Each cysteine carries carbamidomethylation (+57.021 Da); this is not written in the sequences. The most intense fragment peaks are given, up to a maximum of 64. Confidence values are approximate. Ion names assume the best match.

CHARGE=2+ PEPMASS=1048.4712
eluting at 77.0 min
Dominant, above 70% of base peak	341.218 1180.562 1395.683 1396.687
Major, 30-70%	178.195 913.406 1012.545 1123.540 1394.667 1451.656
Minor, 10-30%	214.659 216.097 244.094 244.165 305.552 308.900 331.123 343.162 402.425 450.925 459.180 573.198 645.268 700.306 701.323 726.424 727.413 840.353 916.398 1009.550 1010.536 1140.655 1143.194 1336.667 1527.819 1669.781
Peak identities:
  216.10 b2
  244.09 int(QD)
  244.17 y2
  331.12 b3
  341.22 y3
  459.18 b4
  573.20 int(PDCAE)
  645.27 b5
  701.32 y6
  913.41 y8
  1123.54 y10
  1180.56 y11
  1336.67 y13
Match: SQDQWDGVGPLPDCAEPPK
Reliability: secure, 99%
Close rivals: n/a
Mods: only the fixed ones; Calculated mass: 2094.9317 Da; Matched intensity: 43%; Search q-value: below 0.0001; Protein's organism: Homo sapiens; Neutral mass: 2094.928 Da

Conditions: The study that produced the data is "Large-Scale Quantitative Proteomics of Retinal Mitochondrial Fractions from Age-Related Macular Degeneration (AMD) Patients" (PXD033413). The specimen is from Homo sapiens. Recorded for this sample: material: retinal pigment epithelium, organelle-enriched fraction; clinical group: no AMD (Minnesota Grading System stage 1). Digest: trypsin. Analysis was carried out on Orbitrap Fusion Lumos.